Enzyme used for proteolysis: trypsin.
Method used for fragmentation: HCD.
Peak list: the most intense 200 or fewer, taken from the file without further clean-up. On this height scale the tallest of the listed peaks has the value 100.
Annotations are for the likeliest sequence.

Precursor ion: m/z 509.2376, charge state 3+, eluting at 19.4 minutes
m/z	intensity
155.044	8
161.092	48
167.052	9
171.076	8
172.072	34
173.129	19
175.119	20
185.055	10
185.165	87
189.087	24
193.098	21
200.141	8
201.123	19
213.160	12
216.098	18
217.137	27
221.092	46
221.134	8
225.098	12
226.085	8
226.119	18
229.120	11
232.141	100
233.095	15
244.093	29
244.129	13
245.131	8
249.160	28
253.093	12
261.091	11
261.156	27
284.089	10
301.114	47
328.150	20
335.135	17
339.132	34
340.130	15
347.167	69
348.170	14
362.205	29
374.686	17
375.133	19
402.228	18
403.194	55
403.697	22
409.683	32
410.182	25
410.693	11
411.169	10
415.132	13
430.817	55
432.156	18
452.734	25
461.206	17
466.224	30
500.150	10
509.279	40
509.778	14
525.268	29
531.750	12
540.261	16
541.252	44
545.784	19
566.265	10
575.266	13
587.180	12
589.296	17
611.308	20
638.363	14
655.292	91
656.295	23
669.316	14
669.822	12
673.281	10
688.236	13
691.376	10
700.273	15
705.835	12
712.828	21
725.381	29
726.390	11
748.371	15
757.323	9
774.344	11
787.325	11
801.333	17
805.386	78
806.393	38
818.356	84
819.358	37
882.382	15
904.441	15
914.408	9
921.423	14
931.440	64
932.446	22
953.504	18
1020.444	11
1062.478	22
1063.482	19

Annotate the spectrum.
y2 at 261.156, y3 at 362.205, y4 at 525.268, y5 at 638.363, y6 at 725.381, y8 at 953.504, y9 2+ at 545.784, y10 2+ at 589.296, y11 2+ at 669.316, y12 2+ at 712.828, b2 at 189.087, b6 at 688.236, b7 at 801.333, y2-NH3 at 244.129, b2-H2O at 171.076, a2 at 161.092, y11 2+ iso1 at 669.822, y6 iso1 at 726.390

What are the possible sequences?
TSC[Carbamidomethyl]SHDISLYTNK
Conf.: 99%

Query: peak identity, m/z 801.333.
At m/z 801.333 the ion is b7, which denotes the first 7 residues (TSCSHDI), charge 1+.

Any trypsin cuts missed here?
Missed cleavages: none.